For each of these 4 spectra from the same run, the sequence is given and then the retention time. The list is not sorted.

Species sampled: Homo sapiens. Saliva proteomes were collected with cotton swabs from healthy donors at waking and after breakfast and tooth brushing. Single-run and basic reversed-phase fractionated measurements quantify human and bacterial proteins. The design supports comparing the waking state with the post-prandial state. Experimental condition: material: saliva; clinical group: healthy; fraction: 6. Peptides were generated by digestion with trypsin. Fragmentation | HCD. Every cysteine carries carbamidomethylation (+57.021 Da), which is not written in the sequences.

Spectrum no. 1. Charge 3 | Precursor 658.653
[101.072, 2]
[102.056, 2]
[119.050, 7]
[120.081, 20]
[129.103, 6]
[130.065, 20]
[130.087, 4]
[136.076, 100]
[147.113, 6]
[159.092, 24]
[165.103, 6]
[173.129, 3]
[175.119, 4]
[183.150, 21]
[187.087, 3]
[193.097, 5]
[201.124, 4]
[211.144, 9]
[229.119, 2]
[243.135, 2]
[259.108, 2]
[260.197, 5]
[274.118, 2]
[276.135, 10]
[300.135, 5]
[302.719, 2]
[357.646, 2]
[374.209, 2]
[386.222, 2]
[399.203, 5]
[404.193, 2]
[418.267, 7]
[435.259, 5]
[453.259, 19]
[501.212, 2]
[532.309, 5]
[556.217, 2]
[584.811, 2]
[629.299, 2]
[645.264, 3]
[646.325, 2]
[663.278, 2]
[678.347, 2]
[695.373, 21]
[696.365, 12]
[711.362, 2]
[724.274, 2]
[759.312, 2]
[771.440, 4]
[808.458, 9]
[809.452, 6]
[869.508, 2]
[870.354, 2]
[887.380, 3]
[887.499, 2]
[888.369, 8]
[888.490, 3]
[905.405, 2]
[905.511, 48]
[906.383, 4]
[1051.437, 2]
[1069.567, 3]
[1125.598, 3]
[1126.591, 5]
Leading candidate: FQAGN[Deamidated]GSWGYPIYNGTLK (0.99)
Fragment annotation: imm. Y = 136.076 | y(8) = 905.511 | imm. W = 159.092 | y(6) = 695.373 | int. PI-CO = 183.150 | imm. F = 120.081 | y(8)(2+) = 453.259 | b(2) = 276.135 | y(7) = 808.458 | int. PI = 211.144 | b(9)-H2O = 888.369 | y(4) = 418.267 | y(1) = 147.113 | y(1)-H2O = 129.103 | y(2) = 260.197 | y(5) = 532.309 | b(9) = 906.383 | y(4)-NH3(2+) = 201.124 | y(1)-NH3 = 130.087 | y(8)-NH3 = 888.490 | y(10) = 1125.598 | b(7)-H2O = 645.264 | int. YPI = 374.209 | b(7) = 663.278 | b(2)-NH3 = 259.108 | imm. Q = 101.072 | int. PIYNGT = 646.325 | y(8)-H2O = 887.499 | b(10)-H2O = 1051.437 | y(6)-NH3 = 678.347 | b(4) = 404.193 | int. SW = 274.118 | b(5)-H2O = 501.212
RT: 91.0 min

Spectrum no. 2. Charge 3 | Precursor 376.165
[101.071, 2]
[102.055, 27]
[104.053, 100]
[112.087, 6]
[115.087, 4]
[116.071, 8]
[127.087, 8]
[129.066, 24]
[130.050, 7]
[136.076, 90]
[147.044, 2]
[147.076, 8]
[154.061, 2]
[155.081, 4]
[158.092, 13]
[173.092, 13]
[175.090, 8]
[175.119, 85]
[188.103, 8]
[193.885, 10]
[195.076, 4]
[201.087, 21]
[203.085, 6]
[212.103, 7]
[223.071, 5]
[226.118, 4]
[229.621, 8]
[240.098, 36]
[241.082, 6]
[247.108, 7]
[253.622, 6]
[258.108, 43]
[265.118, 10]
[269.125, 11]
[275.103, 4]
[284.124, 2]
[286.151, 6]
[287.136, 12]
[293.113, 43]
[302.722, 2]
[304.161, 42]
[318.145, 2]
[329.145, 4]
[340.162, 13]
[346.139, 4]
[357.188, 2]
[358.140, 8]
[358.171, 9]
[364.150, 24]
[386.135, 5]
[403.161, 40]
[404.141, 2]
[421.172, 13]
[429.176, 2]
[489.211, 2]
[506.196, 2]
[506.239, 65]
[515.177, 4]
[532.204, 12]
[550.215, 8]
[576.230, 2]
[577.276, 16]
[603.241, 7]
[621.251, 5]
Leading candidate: EQYEAMAER (0.99)
Fragment annotation: imm. M = 104.053 | imm. Y = 136.076 | y(1) = 175.119 | y(4) = 506.239 | b(2) = 258.108 | int. YE = 293.113 | y(2) = 304.161 | b(3)-H2O = 403.161 | b(2)-H2O = 240.098 | a(1) = 102.055 | int. YEA = 364.150 | int. EA = 201.087 | y(5) = 577.276 | y(1)-NH3 = 158.092 | int. EA-CO = 173.092 | b(3) = 421.172 | y(2)-NH3 = 287.136 | b(4)-H2O = 532.204 | int. YE-CO = 265.118 | y(3)-NH3 = 358.171 | y(3)(2+) = 188.103 | int. AM-CO = 175.090 | b(4) = 550.215 | b(5)-H2O = 603.241 | y(2)-H2O = 286.151 | b(2)-NH3 = 241.082 | int. AM = 203.085 | y(4)(2+) = 253.622 | imm. R-NH3 = 112.087 | b(5) = 621.251 | int. YEA-H2O = 346.139 | int. YE-H2O = 275.103 | y(4)-NH3 = 489.211 | imm. Q = 101.071 | y(3)-H2O = 357.188 | b(3)-NH3 = 404.141
RT: 34.9 min

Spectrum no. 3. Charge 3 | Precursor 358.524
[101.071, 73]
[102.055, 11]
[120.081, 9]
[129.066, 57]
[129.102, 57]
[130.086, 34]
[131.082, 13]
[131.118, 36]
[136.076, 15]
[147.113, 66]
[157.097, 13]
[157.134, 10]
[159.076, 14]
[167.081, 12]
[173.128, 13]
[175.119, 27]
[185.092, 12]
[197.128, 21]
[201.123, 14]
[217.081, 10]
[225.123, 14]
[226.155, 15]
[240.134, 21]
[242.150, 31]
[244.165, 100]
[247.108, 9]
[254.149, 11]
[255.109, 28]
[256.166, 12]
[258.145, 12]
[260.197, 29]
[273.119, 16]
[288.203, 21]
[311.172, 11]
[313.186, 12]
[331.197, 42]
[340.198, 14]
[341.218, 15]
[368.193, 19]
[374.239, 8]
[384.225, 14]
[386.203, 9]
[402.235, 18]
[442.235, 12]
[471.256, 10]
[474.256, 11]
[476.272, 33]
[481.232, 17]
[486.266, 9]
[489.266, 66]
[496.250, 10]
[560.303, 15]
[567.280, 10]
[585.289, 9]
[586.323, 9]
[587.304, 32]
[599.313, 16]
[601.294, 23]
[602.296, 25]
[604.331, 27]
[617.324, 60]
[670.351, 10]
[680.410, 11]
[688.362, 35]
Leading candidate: GAGSIAGASASPK (0.99)
Fragment annotation: y(2) = 244.165 | a(2) = 101.071 | y(5) = 489.266 | y(1) = 147.113 | y(7) = 617.324 | b(2) = 129.066 | y(1)-H2O = 129.102 | y(3) = 331.197 | y(8) = 688.362 | y(1)-NH3 = 130.086 | int. IAG = 242.150 | b(4)-H2O = 255.109 | int. GSI-H2O = 240.134 | b(5)-H2O = 368.193 | y(4) = 402.235 | b(4) = 273.119 | y(7)-H2O = 599.313 | y(2)-H2O = 226.155 | y(6) = 560.303 | int. SI = 201.123 | int. AS = 159.076 | y(4)-H2O = 384.225 | y(3)-H2O(2+) = 157.097 | int. SI-CO = 173.128 | int. AS-CO = 131.082 | int. SP-H2O = 167.081 | int. SP = 185.092 | int. GSI = 258.145 | y(3)-H2O = 313.186 | y(5)-H2O = 471.256 | y(8)-H2O = 670.351 | b(7)-H2O = 496.250 | b(5) = 386.203
RT: 29.1 min

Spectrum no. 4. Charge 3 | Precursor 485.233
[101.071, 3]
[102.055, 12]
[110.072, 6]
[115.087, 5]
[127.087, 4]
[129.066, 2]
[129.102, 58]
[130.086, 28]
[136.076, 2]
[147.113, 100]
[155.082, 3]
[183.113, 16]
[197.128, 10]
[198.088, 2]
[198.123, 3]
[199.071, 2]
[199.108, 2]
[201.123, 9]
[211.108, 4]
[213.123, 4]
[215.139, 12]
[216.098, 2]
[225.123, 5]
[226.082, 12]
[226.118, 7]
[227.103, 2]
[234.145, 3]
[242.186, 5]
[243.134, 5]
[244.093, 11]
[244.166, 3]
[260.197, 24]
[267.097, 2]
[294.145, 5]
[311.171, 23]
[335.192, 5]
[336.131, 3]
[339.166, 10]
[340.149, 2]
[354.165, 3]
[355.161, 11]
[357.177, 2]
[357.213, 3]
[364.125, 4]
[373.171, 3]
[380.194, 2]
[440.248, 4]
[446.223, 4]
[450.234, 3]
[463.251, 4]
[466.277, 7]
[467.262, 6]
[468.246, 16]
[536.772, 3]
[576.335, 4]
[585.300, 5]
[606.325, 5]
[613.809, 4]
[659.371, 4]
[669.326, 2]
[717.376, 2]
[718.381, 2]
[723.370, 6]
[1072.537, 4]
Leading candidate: EVASNTEM[Oxidation]IQTSK (0.99)
Fragment annotation: y(1) = 147.113 | y(1)-H2O = 129.102 | y(1)-NH3 = 130.086 | a(1) = 102.055 | a(2) = 201.123 | y(6) = 723.370 | y(3) = 335.192 | y(6)-CH4SO = 659.371 | y(5) = 576.335 | y(4)-NH3 = 446.223 | y(4) = 463.251 | b(2)-H2O = 211.108 | y(2) = 234.145 | imm. Q = 101.071
RT: 31.8 min